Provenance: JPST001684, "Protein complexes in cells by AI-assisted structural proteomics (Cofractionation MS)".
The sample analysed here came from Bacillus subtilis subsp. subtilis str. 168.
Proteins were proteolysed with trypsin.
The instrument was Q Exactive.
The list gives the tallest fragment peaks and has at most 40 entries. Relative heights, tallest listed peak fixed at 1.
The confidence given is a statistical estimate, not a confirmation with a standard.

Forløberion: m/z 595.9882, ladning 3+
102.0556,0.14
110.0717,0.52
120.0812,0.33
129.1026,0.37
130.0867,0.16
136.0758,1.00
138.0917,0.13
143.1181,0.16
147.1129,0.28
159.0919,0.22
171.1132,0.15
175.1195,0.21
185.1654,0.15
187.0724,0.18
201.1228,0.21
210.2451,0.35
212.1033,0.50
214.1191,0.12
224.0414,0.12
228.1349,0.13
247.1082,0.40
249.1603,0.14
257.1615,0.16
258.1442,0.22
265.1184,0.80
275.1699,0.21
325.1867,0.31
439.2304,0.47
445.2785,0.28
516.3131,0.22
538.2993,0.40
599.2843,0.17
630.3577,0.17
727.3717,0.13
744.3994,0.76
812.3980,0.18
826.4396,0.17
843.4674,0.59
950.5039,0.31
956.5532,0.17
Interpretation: EYPNLNVLVNNAGIQK
P(correct): 0.99
Backbone bonds with an ion: 8 of 15
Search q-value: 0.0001
From protein: Uncharacterized oxidoreductase DltE (dltE, P39577)
Taxon: Bacillus subtilis
Order not fixed by the main ion series: E1-V7, G13-I14
Annotation: y1 +K at 147.1129 | y2 +Q at 275.1699 | y2(2+) at 138.0917 | y4 +GI at 445.2785 | y5 +A at 516.3131 | y6 +N at 630.3577 | y7 +N at 744.3994 | y8 +V at 843.4674 | y9 +L at 956.5532 | y1-H2O at 129.1026 | y1-NH3 at 130.0867 | y2-H2O at 257.1615 | y2-NH3 at 258.1442 | y7-NH3 at 727.3717 | y8-NH3 at 826.4396 | b5-H2O at 599.2843 | b7-H2O at 812.3980 | a1 at 102.0556 | a2 at 265.1184 | int. GI-CO at 143.1181 | int. GI at 171.1132 | int. PN at 212.1033 | int. NV at 214.1191 | int. NL at 228.1349 | int. PNL at 325.1867 | int. PNLN at 439.2304 | int. PNLNV at 538.2993 | imm Y at 136.0758